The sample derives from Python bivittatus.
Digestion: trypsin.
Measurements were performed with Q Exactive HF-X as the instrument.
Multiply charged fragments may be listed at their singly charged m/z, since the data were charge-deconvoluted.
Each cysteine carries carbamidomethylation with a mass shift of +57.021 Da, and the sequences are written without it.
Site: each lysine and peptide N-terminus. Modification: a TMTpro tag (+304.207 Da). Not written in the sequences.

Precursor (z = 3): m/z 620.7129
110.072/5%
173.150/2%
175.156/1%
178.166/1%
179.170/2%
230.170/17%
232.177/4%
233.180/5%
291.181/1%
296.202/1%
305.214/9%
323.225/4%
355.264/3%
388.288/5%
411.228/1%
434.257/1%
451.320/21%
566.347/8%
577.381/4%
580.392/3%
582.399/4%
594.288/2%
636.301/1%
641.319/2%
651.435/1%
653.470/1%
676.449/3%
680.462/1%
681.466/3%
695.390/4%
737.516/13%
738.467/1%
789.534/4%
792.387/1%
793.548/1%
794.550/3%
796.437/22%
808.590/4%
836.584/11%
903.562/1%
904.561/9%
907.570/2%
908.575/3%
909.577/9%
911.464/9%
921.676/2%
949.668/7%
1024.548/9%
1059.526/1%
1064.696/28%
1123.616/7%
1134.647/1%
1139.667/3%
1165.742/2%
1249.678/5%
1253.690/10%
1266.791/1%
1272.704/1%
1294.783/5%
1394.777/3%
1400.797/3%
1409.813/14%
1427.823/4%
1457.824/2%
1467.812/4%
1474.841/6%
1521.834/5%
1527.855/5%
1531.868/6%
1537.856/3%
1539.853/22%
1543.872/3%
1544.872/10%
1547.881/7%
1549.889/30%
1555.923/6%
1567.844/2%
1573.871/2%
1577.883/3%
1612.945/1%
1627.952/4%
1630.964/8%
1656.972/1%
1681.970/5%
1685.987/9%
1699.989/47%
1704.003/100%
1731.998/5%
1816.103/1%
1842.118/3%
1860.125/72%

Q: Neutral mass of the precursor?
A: 1859.117 Da = 3 × (m/z − 1.00728).

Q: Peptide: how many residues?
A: 8 residues in total.

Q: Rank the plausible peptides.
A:
#1 KVLDTEDK | firm, 99%

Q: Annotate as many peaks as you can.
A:
mz,ion
1860.125,precursor+
1064.696,b4+
796.437,y4+
451.320,y1+
1409.813,b7+
737.516,b1+
836.584,b2+
911.464,y5+
305.214,intact tag
1024.548,y6+
566.347,y2+
1123.616,y7+
949.668,b3+
1294.783,b6+
695.390,y3+
808.590,a2+
1165.742,b5+
921.676,a3+
1266.791,a6+

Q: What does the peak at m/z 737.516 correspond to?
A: At m/z 737.516: b1+, corresponding to the first residue (K), charge 1+.

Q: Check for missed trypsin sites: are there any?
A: Missed after K1; count 1.

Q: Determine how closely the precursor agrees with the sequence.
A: Calc. m/z 620.7135, error -0.9 ppm.